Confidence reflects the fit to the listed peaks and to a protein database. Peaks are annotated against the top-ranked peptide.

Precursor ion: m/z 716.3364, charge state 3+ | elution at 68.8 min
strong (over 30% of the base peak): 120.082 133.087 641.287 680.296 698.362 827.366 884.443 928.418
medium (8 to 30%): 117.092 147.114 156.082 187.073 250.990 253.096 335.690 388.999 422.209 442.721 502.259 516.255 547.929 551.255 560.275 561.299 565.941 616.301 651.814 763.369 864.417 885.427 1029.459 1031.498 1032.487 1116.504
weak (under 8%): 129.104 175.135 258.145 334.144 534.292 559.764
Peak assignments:
147.114: y1
422.209: y3
551.255: y4
680.296: y5
827.366: y6
928.418: y7
1029.459: y8
1116.504: y9
698.362: b6
884.443: b8
442.721: b8++
1031.498: b9
516.255: b9++
559.764: b10++
129.104: y1-H2O
258.145: y2-NH3
616.301: y5-CH4SO
763.369: y6-CH4SO
864.417: y7-CH4SO
651.814: b12-H2O++
187.073: internal GE
253.096: internal HD
334.144: internal GEF
120.082: imm. F
Candidate: GKHDFIGEFSTTFEEM[+15.9949]QK, probability 99%
Precursor error: +9.1 ppm; Explained intensity: 62%; Observed mass: 2145.987 Da

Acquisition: organism=Homo sapiens. Enzyme: trypsin. Precursor fragmentation: HCD.